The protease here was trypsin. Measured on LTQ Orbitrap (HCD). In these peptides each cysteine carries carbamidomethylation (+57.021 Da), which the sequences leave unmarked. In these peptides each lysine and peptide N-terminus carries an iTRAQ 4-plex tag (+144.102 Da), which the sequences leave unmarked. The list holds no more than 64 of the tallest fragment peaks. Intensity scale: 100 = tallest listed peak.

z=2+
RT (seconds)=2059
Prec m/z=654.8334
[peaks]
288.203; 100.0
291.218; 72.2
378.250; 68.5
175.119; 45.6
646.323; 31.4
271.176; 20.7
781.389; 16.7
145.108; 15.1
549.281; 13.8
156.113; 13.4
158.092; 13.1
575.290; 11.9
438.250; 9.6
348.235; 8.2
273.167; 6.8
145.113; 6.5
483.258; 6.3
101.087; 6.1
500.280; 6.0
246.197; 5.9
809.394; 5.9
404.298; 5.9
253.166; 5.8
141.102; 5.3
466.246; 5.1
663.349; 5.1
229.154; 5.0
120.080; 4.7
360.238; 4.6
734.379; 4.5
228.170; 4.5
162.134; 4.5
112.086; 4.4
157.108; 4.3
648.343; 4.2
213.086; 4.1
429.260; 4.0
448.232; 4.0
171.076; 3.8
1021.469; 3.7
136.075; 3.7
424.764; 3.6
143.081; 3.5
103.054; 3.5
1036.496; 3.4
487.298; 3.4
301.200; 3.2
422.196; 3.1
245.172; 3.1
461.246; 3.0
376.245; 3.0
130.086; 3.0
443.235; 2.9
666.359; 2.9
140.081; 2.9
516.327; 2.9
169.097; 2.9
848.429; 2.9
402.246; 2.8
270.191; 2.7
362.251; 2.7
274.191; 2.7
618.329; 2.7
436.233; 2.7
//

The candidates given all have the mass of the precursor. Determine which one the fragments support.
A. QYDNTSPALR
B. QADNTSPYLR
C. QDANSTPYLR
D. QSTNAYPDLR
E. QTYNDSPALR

Answer: D
How many b and y ions match? 6 for A, 5 for B, 6 for C, 13 for D and 5 for E.

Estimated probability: 0.99
Fragment assignments: 288.203 = y2; 175.119 = y1; 646.323 = b5; 271.176 = y2-NH3; 781.389 = a6; 145.108 = whole tag; 158.092 = y1-NH3; 575.290 = b4; 273.167 = b1; 483.258 = y4-NH3; 500.280 = y4; 809.394 = b6; 663.349 = y5; 734.379 = y6; 112.086 = immonium R-NH3; 157.108 = y1-H2O; 213.086 = internal PD; 1021.469 = b8; 136.075 = immonium Y; 1036.496 = y9; 245.172 = a1; 461.246 = b3; 443.235 = b3-H2O; 848.429 = y7; 270.191 = y2-H2O; 618.329 = a5